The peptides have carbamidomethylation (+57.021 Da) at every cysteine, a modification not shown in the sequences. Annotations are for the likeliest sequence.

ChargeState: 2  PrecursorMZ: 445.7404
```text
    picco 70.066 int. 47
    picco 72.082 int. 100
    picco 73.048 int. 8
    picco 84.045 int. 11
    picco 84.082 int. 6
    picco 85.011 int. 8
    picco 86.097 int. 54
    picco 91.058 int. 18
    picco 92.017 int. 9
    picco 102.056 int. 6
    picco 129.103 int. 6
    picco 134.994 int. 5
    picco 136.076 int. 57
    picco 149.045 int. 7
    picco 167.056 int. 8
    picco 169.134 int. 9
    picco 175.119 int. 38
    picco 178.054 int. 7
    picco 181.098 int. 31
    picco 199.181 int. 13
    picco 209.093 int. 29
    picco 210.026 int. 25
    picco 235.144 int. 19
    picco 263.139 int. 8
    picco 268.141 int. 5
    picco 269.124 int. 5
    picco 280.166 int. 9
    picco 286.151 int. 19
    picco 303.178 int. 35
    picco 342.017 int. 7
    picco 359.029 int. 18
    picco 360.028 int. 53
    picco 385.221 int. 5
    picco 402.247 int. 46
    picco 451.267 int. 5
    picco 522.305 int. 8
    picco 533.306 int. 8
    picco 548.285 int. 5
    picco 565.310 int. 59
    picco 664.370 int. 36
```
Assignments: 175.12 = y1 +R; 303.18 = y2 +Q; 402.25 = y3 +V; 565.31 = y4 +Y; 286.15 = y2-NH3; 385.22 = y3-NH3; 548.29 = y4-NH3; 209.09 = b2-H2O; 102.06 = a1; 235.14 = internal VY-CO; 263.14 = internal VY; 70.07 = P immonium; 72.08 = V immonium; 84.05 = E-H2O immonium; 136.08 = Y immonium
Plausible peptides:
1. EPVYVQR (99%)
Modifications: none
Chemical formula: C40H63N11O12
Calculated monoisotopic mass: 889.4658 Da
Bonds covered: 4 of 6
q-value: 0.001
Protein's organism: Homo sapiens
Measured neutral mass: 889.466 Da
Termini: one end was not made by the enzyme

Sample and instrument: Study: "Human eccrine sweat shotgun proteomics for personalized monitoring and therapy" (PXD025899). Origin (species): Homo sapiens. Experimental condition: material: eccrine sweat; clinical group: healthy. The digest was prepared with trypsin. The instrument in this experiment was Q Exactive Plus. Multiply charged fragments may be listed at their singly charged m/z, since the data were charge-deconvoluted.